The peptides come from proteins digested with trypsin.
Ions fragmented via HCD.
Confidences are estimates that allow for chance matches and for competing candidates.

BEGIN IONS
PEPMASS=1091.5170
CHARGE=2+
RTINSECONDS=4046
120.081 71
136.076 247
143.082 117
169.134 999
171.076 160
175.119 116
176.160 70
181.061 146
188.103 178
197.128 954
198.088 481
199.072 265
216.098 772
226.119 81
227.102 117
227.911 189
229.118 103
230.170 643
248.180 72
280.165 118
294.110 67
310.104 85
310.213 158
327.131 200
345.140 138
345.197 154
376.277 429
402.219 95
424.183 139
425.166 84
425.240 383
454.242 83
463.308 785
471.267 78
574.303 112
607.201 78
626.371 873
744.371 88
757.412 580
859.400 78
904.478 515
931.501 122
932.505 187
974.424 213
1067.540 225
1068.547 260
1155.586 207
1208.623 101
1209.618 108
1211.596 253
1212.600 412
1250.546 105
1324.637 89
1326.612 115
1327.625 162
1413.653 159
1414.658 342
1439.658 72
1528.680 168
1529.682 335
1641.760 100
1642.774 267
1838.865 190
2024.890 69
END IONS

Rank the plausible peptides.
NTEPVLDSDGSYFMYSK(tmt) (almost certain, 99%)

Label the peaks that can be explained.
- 376.277: y1+
- 463.308: y2+
- 626.371: y3+
- 757.412: y4+
- 904.478: y5+
- 1067.540: y6+
- 1211.596: y8+
- 1326.612: y9+
- 1413.653: y10+
- 1528.680: y11+
- 1641.760: y12+
- 216.098: b2+
- 345.140: b3+
- 198.088: b2-H2O+
- 199.072: b2-NH3+
- 327.131: b3-H2O+
- 424.183: b4-H2O+
- 425.166: b4-NH3+
- 188.103: a2+
- 169.134: internal PV-CO
- 197.128: internal PV
- 227.102: internal EP
- 229.118: internal LD
- 310.213: internal PVL
- 425.240: internal PVLD
- 120.081: immonium F
- 136.076: immonium Y
- 230.170: cleaved tag
- 1068.547: y6+ iso1
- 1327.625: y9+ iso1

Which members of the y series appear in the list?
y1, y2, y3, y4, y5, y6, y8, y9, y10, y11 and y12.

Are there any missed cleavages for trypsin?
Zero.